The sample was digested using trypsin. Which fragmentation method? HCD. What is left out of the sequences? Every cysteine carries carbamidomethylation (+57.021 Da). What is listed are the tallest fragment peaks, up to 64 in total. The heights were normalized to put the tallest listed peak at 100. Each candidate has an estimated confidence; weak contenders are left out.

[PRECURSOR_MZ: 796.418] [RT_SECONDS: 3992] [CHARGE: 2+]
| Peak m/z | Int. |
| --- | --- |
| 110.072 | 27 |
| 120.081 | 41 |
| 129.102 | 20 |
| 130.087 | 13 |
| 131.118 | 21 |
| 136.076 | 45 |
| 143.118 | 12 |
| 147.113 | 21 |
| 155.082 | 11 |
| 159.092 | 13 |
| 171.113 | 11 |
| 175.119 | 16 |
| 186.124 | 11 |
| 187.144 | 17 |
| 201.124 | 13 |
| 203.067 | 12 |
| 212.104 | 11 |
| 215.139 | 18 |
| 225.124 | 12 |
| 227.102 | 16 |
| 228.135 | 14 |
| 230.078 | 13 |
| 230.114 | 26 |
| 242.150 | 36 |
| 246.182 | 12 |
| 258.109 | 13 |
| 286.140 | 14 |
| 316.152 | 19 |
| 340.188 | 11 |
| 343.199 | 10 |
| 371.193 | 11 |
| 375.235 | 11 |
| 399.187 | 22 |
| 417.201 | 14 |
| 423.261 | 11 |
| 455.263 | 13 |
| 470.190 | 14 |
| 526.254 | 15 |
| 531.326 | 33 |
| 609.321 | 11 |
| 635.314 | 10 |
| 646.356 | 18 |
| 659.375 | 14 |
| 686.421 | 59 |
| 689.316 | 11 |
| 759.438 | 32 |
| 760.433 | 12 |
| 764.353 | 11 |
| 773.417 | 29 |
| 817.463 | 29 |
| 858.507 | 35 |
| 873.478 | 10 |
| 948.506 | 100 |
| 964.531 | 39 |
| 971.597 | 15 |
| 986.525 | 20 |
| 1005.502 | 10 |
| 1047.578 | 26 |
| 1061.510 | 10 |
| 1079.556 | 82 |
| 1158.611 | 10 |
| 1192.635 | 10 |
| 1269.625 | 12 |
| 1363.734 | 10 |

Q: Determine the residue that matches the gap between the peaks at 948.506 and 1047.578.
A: Peak-to-peak difference 99.072; matches valine (V), residue mass 99.068.

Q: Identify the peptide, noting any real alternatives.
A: SDLTQVPELADYLK [99%]

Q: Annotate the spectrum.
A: 129.102 is y1-H2O, 130.087 is y1-NH3, 136.076 is imm Y, 147.113 is y1, 203.067 is b2, 316.152 is b3, 340.188 is internal PEL, 343.199 is internal LTQ, 399.187 is b4-H2O, 417.201 is b4, 423.261 is y3, 526.254 is internal PELAD, 609.321 is y5, 689.316 is internal PELADY, 948.506 is y8, 1047.578 is y9, 1158.611 is y10-NH3
Further peaks fit a co-eluting peptide: AVGNIVTGTDEQTQLVLDSGVLR, charge 3, m/z 795.76; its peaks: 171.113 is b2, 175.119 is y1, 228.135 is b3, 455.263 is b5, 531.326 is y5, 646.356 is y6, 759.438 is y7, 858.507 is y8, 971.597 is y9